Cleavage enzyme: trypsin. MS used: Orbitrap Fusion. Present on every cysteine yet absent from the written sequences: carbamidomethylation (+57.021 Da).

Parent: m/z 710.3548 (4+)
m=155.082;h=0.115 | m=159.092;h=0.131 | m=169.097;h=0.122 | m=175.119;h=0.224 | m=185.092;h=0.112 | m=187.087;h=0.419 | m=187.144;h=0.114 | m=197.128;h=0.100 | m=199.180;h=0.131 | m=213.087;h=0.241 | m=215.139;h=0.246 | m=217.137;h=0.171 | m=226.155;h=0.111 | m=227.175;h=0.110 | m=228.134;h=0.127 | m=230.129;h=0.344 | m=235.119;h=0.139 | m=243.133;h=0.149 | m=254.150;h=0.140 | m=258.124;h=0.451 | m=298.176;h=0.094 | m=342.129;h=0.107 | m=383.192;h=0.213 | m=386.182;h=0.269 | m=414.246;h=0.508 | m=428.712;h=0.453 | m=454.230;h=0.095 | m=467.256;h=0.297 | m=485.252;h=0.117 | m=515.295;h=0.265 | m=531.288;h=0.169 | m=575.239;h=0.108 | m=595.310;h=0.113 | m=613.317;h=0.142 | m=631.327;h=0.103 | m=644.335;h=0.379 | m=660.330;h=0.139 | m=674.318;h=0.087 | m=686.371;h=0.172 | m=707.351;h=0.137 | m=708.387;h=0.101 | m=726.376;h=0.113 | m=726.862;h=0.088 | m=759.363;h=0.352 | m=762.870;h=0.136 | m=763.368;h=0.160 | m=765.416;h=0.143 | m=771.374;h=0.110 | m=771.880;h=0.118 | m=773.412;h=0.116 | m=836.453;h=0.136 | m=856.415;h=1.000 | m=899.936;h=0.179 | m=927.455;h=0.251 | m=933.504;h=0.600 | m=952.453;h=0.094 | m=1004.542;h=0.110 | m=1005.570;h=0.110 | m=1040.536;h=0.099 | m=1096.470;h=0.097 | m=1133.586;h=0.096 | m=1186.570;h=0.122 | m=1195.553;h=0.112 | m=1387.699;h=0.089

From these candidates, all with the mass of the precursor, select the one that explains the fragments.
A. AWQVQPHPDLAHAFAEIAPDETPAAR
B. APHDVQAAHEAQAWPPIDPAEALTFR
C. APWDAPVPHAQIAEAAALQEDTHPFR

Select A (AWQVQPHPDLAHAFAEIAPDETPAAR).

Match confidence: firm, 99%
Assignments: y1+ at 175.119, y4+ at 414.246, y5+ at 515.295, y6+ at 644.335, y7+ at 759.363, y8+ at 856.415, y8++ at 428.712, y9+ at 927.455, y10+ at 1040.536, y13+ at 1387.699, b2+ at 258.124, b3+ at 386.182, b4+ at 485.252, b16++ at 899.936, a2+ at 230.129, AP internal at 169.097, PD-CO internal at 185.092, PD internal at 213.087, QV internal at 228.134, PH internal at 235.119, EI internal at 243.133, PDE internal at 342.129, imm. W at 159.092
Another precursor seems to contribute: ITTVSEIPGVEAPAYQDVLK, 3+, precursor 710.72. Ions: b2+ at 215.139, b6+ at 631.327, y6+ at 765.416, y7+ at 836.453, y8+ at 933.504, y9+ at 1004.542, y10+ at 1133.586